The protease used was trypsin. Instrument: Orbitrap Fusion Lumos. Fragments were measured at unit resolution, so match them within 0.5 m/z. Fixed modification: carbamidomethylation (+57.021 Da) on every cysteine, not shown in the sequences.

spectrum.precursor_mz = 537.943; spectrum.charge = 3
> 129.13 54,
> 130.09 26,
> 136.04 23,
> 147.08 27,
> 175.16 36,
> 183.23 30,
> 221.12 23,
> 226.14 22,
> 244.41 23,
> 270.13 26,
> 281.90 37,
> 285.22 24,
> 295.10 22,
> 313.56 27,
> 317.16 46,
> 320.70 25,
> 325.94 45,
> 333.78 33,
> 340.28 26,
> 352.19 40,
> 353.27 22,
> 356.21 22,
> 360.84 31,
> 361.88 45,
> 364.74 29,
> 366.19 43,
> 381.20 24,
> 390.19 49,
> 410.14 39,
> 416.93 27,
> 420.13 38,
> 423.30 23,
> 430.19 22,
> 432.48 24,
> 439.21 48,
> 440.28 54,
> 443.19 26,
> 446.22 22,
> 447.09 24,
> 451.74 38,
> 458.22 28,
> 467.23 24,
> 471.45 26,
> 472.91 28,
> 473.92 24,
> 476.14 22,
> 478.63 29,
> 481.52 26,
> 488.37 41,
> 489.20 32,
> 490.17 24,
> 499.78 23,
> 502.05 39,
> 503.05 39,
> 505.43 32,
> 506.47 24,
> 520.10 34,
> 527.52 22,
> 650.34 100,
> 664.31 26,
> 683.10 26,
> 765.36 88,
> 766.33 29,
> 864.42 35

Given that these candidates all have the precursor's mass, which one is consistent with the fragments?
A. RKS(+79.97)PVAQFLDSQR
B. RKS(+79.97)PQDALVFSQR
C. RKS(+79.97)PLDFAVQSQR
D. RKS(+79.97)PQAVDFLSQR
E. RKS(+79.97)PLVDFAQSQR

D. Looking at matched b and y ions, we get 9 for A, 8 for B, 7 for C, 13 for D and 10 for E.

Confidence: 99%
What each peak is: 175.16 is y1+ | 390.19 is y3+ | 650.34 is y5+ | 765.36 is y6+ | 864.42 is y7+ | 664.31 is y11++ | 285.22 is b2+ | 226.14 is b4-H3PO4++ | 472.91 is b8-H2O++ | 129.13 is a1+ | 325.94 is b6-H3PO4++ or y5++ | 505.43 is parent-H3PO4+++ | 766.33 is y6+ 13C